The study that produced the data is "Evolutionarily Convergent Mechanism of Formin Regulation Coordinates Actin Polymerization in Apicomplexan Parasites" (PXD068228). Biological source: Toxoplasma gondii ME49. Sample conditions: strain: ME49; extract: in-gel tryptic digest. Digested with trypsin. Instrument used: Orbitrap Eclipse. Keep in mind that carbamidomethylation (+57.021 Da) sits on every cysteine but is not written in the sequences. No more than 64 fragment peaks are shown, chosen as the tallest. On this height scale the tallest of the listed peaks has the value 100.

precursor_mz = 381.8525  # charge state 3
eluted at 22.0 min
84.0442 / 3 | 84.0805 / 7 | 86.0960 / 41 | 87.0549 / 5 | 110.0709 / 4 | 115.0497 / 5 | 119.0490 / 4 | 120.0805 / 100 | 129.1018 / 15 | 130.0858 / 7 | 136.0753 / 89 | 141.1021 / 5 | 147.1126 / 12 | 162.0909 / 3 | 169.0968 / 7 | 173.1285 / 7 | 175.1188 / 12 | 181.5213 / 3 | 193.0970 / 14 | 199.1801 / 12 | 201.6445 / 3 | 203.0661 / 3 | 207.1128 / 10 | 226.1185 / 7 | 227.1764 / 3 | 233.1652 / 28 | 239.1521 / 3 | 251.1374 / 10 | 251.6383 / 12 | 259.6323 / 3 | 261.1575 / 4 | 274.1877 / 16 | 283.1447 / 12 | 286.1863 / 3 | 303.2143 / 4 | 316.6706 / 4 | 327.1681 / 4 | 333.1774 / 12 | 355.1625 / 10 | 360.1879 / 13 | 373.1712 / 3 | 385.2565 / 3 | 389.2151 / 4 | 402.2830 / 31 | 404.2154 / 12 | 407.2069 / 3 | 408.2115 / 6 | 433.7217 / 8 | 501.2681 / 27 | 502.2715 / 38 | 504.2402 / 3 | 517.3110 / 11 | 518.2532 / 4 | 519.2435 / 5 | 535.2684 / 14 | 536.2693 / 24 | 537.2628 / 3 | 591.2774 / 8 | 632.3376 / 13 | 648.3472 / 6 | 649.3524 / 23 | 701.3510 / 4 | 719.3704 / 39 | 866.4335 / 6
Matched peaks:
  84.0805 Imm-K-NH3
  87.0549 a2
  115.0497 b2
  120.0805 Imm-F
  129.1018 y1-H2O
  130.0858 y1-NH3
  136.0753 Imm-Y
  147.1126 y1
  201.6445 y3 2+
  203.0661 internal-SD
  286.1863 y2-NH3
  303.2143 y2
  316.6706 y5 2+
  360.1879 y6 2+
  385.2565 y3-NH3
  402.2830 y3
  433.7217 y7 2+
  517.3110 y4
  632.3376 y5
  701.3510 y6-H2O
  719.3704 y6
  866.4335 y7
Proposed sequence: GGYFSDDVRK - confident
Elemental formula: C50H74N14O17
Calculated monoisotopic mass: 1142.5356 Da
Mass error: +0.0 ppm
Matched intensity: 47%
Bond coverage: 8 of 9
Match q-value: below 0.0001